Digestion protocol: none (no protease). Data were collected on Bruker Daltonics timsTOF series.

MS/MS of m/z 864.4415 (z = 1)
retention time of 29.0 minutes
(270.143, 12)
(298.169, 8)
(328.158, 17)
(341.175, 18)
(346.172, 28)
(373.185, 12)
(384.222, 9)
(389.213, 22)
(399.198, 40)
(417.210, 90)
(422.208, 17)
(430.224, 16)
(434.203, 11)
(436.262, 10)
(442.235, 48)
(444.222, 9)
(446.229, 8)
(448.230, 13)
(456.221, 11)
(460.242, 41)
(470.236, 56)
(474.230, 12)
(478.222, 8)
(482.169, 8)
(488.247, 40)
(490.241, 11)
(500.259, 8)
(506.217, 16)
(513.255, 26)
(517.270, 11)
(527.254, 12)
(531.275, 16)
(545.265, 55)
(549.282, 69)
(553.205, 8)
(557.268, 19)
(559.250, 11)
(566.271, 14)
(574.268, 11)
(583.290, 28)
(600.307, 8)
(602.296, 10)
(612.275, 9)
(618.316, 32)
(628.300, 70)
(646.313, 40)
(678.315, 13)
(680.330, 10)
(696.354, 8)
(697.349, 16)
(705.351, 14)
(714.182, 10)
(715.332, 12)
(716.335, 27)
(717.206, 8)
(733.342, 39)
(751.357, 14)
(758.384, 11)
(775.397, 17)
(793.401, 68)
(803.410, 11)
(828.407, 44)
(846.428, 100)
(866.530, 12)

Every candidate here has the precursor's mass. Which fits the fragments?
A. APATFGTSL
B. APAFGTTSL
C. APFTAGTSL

The answer is C.

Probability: 99%
Ions assigned: 328.16 -> int. PFT-18 | 346.17 -> int. PFT | 389.21 -> a4 | 399.20 -> b4-18 | 417.21 -> b4 | 430.22 -> y5-18 | 448.23 -> y5 | 470.24 -> b5-18 | 474.23 -> int. PFTAG | 488.25 -> b5 | 517.27 -> a6 | 527.25 -> b6-18 | 531.28 -> y6-18 | 545.27 -> b6 | 549.28 -> y6 | 618.32 -> a7 | 628.30 -> b7-18 | 646.31 -> b7 | 696.35 -> y7 | 705.35 -> a8 | 715.33 -> b8-18 | 733.34 -> b8 | 775.40 -> y8-18 | 793.40 -> y8 | 846.43 -> prec-18